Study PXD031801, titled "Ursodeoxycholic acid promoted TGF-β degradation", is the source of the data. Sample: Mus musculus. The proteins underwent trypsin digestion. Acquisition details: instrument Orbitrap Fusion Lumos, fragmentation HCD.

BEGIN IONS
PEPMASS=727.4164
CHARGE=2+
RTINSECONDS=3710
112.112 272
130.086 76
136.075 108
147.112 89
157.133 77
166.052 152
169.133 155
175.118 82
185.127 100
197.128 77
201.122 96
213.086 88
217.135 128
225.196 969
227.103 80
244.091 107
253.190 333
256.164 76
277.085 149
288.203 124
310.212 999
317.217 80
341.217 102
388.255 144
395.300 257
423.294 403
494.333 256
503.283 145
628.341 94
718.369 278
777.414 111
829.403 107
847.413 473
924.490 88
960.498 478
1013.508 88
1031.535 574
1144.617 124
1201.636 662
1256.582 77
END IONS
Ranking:
1. (+26.02)-ILGLAIESQDAGIK (highly likely, 90%)
PTMs: an acetaldehyde adduct on the N-terminus
Calculated monoisotopic mass: 1452.8188 Da
Precursor mass error: -0.4 ppm
Bonds covered: 10 of 13
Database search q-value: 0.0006
Species: Mus musculus
Observed mass: 1452.818 Da
Stretches of unproven order: I1-L2, S8-Q9, G12-I13
What each peak is:
- 112.11: a1
- 130.09: y1-NH3
- 147.11: y1
- 157.13: internal LA-CO
- 185.13: internal LA
- 225.20: a2
- 244.09: internal QD
- 253.19: b2
- 310.21: b3
- 317.22: y3
- 388.26: y4
- 395.30: a4
- 423.29: b4
- 494.33: b5
- 503.28: y5
- 718.37: y7
- 829.40: y8-H2O
- 847.41: y8
- 960.50: y9
- 1031.54: y10
- 1144.62: y11
- 1201.64: y12